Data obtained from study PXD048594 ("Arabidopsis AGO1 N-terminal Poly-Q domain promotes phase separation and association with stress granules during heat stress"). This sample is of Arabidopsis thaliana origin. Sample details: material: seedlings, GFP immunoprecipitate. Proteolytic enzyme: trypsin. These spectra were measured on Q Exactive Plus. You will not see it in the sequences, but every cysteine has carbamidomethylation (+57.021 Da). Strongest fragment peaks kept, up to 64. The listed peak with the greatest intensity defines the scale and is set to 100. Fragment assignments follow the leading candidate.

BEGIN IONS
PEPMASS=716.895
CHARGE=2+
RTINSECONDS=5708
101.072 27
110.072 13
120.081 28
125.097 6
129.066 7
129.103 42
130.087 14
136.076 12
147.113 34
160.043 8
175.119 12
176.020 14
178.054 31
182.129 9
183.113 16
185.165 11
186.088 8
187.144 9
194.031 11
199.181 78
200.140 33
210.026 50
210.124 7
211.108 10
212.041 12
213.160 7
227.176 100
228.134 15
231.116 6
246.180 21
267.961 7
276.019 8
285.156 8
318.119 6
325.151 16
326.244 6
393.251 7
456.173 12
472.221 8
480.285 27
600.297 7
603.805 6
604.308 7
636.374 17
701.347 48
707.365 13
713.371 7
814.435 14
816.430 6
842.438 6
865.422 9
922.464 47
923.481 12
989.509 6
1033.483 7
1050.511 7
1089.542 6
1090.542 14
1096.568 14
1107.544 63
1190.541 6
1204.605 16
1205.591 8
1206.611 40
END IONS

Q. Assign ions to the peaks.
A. 147.113 (y1 +K); 246.180 (y2 +V); 393.251 (y3 +F); 480.285 (y4 +S); 636.374 (y6 +GV); 922.464 (y9 +GND); 1107.544 (y11 +GQ); 1206.611 (y12 +V); 603.805 (y12 2+); 227.176 (b2 +IL); 326.244 (b3 +V); 129.103 (y1-H2O); 130.087 (y1-NH3); 1089.542 (y11-H2O); 199.181 (a2); 185.165 (int(LV-CO)); 186.088 (int(GQ)); 213.160 (int(LV)); 285.156 (int(VGQ)); 101.072 (imm. Q); 120.081 (imm. F); 604.308 (y12 2+ isotope)

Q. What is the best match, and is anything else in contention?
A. ILVGQGNDGVSFVK - 0.99

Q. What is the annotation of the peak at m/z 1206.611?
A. The ion at m/z 1206.611 is y12, corresponding to the last 12 residues (VGQGNDGVSFVK), charge 1+.